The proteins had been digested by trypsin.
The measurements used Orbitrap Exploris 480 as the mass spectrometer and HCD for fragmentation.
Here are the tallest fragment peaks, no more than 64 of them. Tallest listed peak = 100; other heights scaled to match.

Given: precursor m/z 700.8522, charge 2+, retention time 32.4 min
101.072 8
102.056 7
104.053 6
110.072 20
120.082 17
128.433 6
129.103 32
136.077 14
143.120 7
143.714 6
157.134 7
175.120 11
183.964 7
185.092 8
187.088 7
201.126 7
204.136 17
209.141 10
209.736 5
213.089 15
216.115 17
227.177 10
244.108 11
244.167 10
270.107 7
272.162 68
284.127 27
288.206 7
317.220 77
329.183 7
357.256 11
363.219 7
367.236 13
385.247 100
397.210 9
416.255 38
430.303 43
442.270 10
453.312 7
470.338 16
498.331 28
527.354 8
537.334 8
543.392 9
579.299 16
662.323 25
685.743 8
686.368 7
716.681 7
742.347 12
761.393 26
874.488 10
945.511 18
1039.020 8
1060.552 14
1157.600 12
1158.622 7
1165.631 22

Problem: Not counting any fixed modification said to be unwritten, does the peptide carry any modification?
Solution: Negative.

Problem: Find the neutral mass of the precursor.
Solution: Multiplying (m/z − 1.00728) by 2 gives a neutral mass of 1399.690 Da.

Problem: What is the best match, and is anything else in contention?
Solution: GWPDALVMDPATK
ID confidence: very strong, 99%
Also possible: none close

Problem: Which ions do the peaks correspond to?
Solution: 416.255 y4; 662.323 y6; 761.393 y7; 874.488 y8; 945.511 y9; 1060.552 y10; 1157.600 y11; 579.299 y11++; 244.108 b2; 129.103 y1-H2O; 216.115 a2; 284.127 int(PDA); 397.210 int(PDAL); 104.053 imm(M)

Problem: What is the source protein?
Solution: Menaquinone biosynthesis decarboxylase (C3Y92_10255, A0A4P6HLL4, Solidesulfovibrio carbinolicus), residues 457 to 469.

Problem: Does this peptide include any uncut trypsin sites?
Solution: Missed cleavages: none.

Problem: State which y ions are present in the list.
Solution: y4, y6, y7, y8, y9, y10 and y11.

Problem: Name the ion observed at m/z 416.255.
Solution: Peak at m/z 416.255, assigned y4: the last 4 residues (PATK), charge 1+.